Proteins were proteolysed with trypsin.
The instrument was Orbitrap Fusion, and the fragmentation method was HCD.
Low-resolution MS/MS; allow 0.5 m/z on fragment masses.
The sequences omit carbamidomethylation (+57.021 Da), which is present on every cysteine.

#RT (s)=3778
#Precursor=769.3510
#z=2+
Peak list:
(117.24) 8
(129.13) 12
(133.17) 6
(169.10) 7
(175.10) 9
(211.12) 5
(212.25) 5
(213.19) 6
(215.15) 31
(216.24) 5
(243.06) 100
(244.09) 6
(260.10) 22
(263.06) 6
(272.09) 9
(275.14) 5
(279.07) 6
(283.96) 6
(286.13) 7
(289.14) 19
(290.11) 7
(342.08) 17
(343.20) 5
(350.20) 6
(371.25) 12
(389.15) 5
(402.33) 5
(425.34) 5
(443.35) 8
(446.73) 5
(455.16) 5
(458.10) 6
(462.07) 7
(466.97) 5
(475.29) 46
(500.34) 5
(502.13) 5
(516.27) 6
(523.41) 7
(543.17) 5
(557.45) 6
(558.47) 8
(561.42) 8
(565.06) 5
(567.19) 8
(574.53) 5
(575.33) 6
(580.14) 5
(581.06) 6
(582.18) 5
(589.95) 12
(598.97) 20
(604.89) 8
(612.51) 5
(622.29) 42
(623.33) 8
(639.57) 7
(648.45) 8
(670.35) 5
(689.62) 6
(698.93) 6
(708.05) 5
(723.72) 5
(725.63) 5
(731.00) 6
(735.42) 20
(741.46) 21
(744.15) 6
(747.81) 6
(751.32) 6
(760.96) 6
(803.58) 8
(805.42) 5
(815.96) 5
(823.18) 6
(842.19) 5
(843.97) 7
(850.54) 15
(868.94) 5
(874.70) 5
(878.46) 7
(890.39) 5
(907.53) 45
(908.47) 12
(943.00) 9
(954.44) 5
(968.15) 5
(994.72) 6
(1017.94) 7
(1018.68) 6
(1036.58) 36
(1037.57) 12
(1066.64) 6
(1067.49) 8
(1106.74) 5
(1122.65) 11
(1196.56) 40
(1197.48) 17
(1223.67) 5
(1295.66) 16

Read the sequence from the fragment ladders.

The precursor at m/z 769.3510, charge 2+, has a neutral mass of 1536.687 Da.

Here is the y series, read from the C-terminus and starting from water plus a proton (19.018):
y1 175.10: +156.08 = R
y2 289.14: +114.04 = N
y(n) 475.29: +186.15 = a gap that fits W, or A + D, or E + G, or S + V (order open)
y(n) 622.29: +147.00 = F
y(n) 735.42: +113.13 = L/I
y(n) 850.54: +115.12 = D
y(n) 907.53: +56.99 = G
y(n) 1036.58: +129.05 = E
y(n) 1196.56: +159.98 = C(+57.02)
y(n) 1295.66: +99.10 = V
Taking the last y ion from MH+ leaves 242.03 = a gap that fits E + L/I, or K/Q + N (order open)

We read the b series from the N-terminus, starting from a proton (1.007):
b2 243.06: +242.05 = a gap that fits E + L/I, or K/Q + N (order open)
b3 342.08: +99.02 = V
b4 502.13: +160.05 = C(+57.02)

Combined: [242.05 Da]VCEGDLF[186.15 Da]NR. These steps give only the mass of each gap. Each L may be isoleucine.

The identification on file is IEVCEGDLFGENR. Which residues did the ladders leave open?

Gap 242.05 -> IE (242.127)
Gap 186.15 -> GE (186.064)
The whole peptide comes to 1536.688 Da, against 1536.687 measured.

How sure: 0.99
Peak labels:
175.10,y1
289.14,y2
475.29,y4
622.29,y5
735.42,y6
850.54,y7
907.53,y8
1036.58,y9
1196.56,y10
598.97,y10^2
1295.66,y11
648.45,y11^2
243.06,b2
342.08,b3
502.13,b4
272.09,y2-17
589.95,y10-18^2
670.35,b6-18
215.15,a2
623.33,y5 iso1
908.47,y8 iso1
1037.57,y9 iso1
1197.48,y10 iso1